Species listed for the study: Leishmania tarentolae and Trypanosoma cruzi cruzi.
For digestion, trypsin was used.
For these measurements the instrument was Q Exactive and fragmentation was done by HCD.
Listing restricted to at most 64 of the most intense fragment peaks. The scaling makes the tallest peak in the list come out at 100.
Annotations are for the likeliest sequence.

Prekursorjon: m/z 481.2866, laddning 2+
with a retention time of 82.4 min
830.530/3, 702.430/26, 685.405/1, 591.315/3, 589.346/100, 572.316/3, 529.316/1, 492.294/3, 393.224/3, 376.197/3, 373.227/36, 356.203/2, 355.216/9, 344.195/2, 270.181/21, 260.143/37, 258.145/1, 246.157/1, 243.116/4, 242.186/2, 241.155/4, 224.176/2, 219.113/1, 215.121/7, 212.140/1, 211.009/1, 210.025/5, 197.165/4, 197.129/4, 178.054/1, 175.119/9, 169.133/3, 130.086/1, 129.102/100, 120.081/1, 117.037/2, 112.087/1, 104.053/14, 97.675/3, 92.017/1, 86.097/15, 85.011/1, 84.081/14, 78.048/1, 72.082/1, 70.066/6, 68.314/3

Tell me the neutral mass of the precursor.
960.559 Da, obtained as 2 × (m/z − 1.00728).

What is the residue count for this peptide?
8 residues long.

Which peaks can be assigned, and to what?
175.119,y1+
246.157,y2+
393.224,y3+
492.294,y4+
589.346,y5+
702.430,y6+
830.530,y7+
260.143,b2+
373.227,b3+
376.197,y3-NH3+
572.316,y5-NH3+
685.405,y6-NH3+
243.116,b2-NH3+
355.216,b3-H2O+
356.203,b3-NH3+
169.133,internal PV-CO
197.129,internal PV
219.113,internal FA
242.186,internal KI
344.195,internal PVF
70.066,P immonium
72.082,V immonium
84.081,K-NH3 immonium
86.097,L/I immonium
104.053,M immonium
112.087,R-NH3 immonium
120.081,F immonium

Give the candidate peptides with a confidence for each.
MKIPVFAR 99%

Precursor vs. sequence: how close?
theoretical_mz=481.2862; error=+0.8 ppm.

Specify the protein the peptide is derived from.
Uncharacterized protein (LtaPh_2316300, A0A640KGG8, Leishmania tarentolae), residues 559 to 566.

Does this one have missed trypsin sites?
Yes, 1: after K2.